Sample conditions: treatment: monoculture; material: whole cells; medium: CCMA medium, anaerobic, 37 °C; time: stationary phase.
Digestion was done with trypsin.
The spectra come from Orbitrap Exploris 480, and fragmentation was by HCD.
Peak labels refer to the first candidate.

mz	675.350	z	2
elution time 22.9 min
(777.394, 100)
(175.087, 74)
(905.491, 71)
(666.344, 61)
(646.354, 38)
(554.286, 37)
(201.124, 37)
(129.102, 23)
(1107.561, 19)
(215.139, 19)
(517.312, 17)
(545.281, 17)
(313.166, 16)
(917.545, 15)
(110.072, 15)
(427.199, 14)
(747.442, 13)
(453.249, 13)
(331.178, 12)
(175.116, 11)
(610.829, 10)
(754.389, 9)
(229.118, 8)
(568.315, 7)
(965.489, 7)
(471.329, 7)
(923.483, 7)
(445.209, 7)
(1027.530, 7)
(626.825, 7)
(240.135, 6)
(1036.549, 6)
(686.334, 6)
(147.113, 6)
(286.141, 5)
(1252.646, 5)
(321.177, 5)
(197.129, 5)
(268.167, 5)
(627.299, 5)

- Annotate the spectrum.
  y6 at 777.394, y7 at 905.491, parent-H2O(2+) at 666.344, y5 at 646.354, y8(2+) at 554.286, y8 at 1107.561, a2 at 215.139, y4 at 517.312, y8-H2O(2+) at 545.281, b3-H2O at 427.199, y7(2+) at 453.249, W(ox)K internal at 331.178, y9(2+) at 610.829, b3 at 445.209, b5-H2O at 686.334

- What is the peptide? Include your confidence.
  ELW(ox)KMETQLR
Certainty: 99%
Further peaks fit a co-eluting peptide: DIGITSMHPAAVPGTPQHGHYVISSK/4 at m/z 675.85, with y1 at 147.113, b2 at 229.118, b3 at 286.141, y3 at 321.177, y9 at 1027.530, y11 at 1252.646